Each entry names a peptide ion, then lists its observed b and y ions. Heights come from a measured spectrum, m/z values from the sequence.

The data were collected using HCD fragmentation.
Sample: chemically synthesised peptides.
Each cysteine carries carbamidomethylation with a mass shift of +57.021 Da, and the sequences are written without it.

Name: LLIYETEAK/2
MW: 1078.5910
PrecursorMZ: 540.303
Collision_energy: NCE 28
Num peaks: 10
218.150 50 y2
227.175 589 b2
340.259 60 b3
347.193 20 y3
427.219 100 y7(2+)
448.240 80 y4
577.283 160 y5
740.346 639 y6
853.430 999 y7
966.514 130 y8

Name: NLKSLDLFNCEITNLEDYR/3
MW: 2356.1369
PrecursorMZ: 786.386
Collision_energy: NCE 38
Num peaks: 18
175.119 220 y1
228.134 70 b2
338.182 999 y2
356.229 100 b3
443.261 100 b4
453.209 150 y3
556.345 30 b5
582.252 150 y4
671.372 190 b6
695.336 180 y5
784.456 250 b7
809.379 260 y6
910.427 649 y7
931.525 100 b8
1023.511 280 y8
1045.568 40 b9
1152.553 100 y9
1426.627 40 y11

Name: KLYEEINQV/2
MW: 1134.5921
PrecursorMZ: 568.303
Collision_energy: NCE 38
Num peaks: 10
118.086 290 y1
242.186 160 b2
246.145 80 y2
360.188 40 y3
405.250 270 b3
534.292 240 b4
663.335 999 b5
776.419 480 b6
890.462 190 b7
1018.520 30 b8

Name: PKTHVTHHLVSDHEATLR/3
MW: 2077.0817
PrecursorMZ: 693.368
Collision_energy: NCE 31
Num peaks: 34
175.119 220 y1
226.155 559 b2
327.203 150 b3
363.698 190 y6(2+)
460.288 200 y4
464.262 100 b4
464.728 100 y8(2+)
469.751 470 b8(2+)
514.262 120 y9(2+)
526.293 629 b9(2+)
563.330 110 b5
570.804 160 y10(2+)
575.828 290 b10(2+)
589.330 220 y5
619.344 80 b11(2+)
639.333 440 y11(2+)
676.857 220 b12(2+)
707.863 180 y12(2+)
726.389 470 y6
745.387 50 b13(2+)
758.387 410 y13(2+)
801.437 230 b7
807.921 310 y14(2+)
841.416 170 y7
876.450 529 y15(2+)
926.974 999 y16(2+)
928.448 749 y8
938.495 100 b8
991.022 90 y17(2+)
1027.517 669 y9
1140.601 330 y10
1277.660 140 y11
1352.707 60 b12
1414.719 50 y12